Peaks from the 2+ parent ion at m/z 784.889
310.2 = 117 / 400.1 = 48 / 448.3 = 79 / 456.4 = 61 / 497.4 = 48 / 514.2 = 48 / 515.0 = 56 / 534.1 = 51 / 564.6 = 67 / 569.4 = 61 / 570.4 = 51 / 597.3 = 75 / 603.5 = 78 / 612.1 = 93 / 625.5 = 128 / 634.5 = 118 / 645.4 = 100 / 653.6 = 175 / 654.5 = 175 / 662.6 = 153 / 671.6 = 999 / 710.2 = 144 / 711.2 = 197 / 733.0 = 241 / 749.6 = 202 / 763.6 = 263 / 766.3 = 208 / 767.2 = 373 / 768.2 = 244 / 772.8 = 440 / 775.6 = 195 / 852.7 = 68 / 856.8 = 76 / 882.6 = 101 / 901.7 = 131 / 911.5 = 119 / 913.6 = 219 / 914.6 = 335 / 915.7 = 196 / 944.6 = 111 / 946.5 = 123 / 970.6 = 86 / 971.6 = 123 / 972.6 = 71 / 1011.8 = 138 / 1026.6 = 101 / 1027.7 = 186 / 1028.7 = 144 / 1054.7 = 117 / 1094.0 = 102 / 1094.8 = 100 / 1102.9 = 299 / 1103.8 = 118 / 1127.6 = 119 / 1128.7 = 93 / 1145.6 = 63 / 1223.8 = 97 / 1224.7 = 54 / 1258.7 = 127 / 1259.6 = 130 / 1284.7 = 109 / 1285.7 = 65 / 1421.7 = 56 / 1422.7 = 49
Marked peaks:
448.3,y4
597.3,a5
625.5,b5
634.5,y6
671.6,y11++
944.6,y8
Top hit: LNPNE(+57.02)YFSVTTAR, 0.20; else (+57.02)-LNPNEYFSVTTAR, 0.10
These differ only in where the modification sits.
Neutral mass: 1567.763 Da

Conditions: The sample was prepared from Saccharomyces cerevisiae. Conditions of this sample: material: Snf2-GFP affinity purification; extract: GFP nanobody pull-down, in-gel trypsin digest. The sample was digested using trypsin. The experiment used Orbitrap Fusion as its mass spectrometer. Fragment masses are of low resolution, good to about 0.5 m/z.